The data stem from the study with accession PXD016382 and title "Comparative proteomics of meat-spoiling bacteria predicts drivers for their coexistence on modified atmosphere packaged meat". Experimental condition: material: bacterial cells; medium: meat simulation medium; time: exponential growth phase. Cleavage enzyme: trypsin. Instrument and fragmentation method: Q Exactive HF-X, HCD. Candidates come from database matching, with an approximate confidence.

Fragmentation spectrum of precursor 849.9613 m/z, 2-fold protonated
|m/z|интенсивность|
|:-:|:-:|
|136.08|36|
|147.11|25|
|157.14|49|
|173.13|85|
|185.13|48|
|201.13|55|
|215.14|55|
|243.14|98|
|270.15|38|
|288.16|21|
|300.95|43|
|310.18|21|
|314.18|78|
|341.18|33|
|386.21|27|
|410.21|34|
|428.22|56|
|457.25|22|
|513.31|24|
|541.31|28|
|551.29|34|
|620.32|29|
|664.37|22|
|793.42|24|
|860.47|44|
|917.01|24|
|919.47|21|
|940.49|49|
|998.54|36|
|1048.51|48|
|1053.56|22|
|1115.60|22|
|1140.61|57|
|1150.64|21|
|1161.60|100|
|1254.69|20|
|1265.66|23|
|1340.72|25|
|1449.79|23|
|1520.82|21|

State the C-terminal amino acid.
K, that is, lysine.

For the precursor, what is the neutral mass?
The m/z less the proton mass (1.00728), all multiplied by 2, is 1697.908 Da.

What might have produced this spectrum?
SLSASLSLFELFEQK
Estimated probability: 99%

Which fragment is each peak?
147.11	y1
173.13	a2
201.13	b2
270.15	b3-H2O
288.16	b3
341.18	b4-H2O
386.21	y3-H2O
428.22	b5-H2O
541.31	b6-H2O
551.29	y4
664.37	y5
793.42	y6
940.49	y7
1053.56	y8
1140.61	y9
1340.72	y11

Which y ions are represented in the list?
y1, y4, y5, y6, y7, y8, y9 and y11.

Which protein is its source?
Trehalose operon repressor (treR, A0A9Q3XUJ2, Leuconostoc gasicomitatum), residues 150 to 164 (shared; other genes: 1).

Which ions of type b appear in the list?
b2 and b3.